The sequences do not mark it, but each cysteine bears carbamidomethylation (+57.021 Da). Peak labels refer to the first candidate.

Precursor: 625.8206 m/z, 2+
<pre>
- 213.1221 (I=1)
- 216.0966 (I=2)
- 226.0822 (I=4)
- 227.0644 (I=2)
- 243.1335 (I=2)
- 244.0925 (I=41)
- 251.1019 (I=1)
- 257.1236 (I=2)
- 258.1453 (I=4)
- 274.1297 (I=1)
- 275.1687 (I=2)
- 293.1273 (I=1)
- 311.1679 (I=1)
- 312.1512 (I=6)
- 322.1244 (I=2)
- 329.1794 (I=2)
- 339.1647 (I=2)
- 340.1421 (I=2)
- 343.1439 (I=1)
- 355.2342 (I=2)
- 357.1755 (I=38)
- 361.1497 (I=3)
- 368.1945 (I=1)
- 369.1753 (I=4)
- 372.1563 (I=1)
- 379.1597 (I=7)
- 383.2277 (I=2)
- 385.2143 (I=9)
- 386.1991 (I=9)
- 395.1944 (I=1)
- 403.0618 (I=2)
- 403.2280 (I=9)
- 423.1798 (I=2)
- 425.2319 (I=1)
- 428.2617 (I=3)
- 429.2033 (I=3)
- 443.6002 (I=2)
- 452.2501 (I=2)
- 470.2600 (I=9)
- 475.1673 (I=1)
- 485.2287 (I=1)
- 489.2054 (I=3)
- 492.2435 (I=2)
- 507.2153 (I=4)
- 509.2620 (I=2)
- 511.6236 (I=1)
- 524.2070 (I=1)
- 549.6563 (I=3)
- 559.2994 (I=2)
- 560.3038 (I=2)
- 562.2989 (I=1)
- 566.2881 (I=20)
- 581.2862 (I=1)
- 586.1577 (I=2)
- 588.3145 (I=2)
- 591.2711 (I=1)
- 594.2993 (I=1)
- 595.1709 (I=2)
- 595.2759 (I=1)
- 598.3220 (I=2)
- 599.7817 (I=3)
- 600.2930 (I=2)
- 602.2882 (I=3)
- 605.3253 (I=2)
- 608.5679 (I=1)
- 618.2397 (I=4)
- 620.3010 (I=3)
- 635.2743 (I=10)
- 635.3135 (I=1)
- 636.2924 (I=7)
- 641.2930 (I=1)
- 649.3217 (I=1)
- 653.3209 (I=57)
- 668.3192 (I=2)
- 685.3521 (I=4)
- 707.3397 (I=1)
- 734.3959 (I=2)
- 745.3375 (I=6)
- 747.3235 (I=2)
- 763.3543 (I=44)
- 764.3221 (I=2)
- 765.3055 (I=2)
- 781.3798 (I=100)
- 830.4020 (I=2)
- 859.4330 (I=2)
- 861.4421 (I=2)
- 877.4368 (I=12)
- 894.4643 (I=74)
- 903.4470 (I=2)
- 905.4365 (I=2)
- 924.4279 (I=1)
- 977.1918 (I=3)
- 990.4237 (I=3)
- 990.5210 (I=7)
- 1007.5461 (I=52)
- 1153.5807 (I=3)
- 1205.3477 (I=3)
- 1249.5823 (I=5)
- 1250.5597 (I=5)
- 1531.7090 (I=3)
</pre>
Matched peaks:
ion	m/z
y2	275.1687
y3	403.2280
y4	566.2881
y5	653.3209
y6	781.3798
y7	894.4643
y8	1007.5461
b2	244.0925
b3	357.1755
b4	470.2600
b5	598.3220
b6	685.3521
y2-NH3	258.1453
y3-NH3	386.1991
y5-H2O	635.3135
y5-NH3	636.2924
y7-NH3	877.4368
y8-NH3	990.5210
y9-H2O 2+	559.2994
b2-H2O	226.0822
b2-NH3	227.0644
b3-H2O	339.1647
b4-H2O	452.2501
b5-NH3	581.2862
b6-NH3	668.3192
b7-H2O	830.4020
a2	216.0966
a3	329.1794
internal SY	251.1019
internal QQ	257.1236
internal QLL	355.2342
internal QSY-H2O	361.1497
internal QSY	379.1597
internal LQSY	492.2435
internal QSYQ	507.2153
Candidates:
* DQLLQSYQQK: 0.99
Explained intensity: 71%; Cleavages seen: 7 of 9; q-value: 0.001; Protein: Clusterin (CLU, P17697); Taxon: Bos taurus; Peptide ends: one end was not made by the enzyme

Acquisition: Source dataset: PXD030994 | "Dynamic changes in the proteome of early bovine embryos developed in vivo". Taxonomy: Bos taurus. Embryo pools lysed, reduced, alkylated and Trypsin/LysC digested with PreOmics iST kit; one embryo-equivalent (~300 ng) on Aurora C18 nanoLC column, 120 min gradient, timsTOF Pro DDA-PASEF; spectral counting quantification. Experimental condition: strain: Holstein (donor dams); material: pooled embryos; setting: developed in vivo; time: blastocyst. Proteolysis was carried out with trypsin. The spectra were recorded on timsTOF Pro.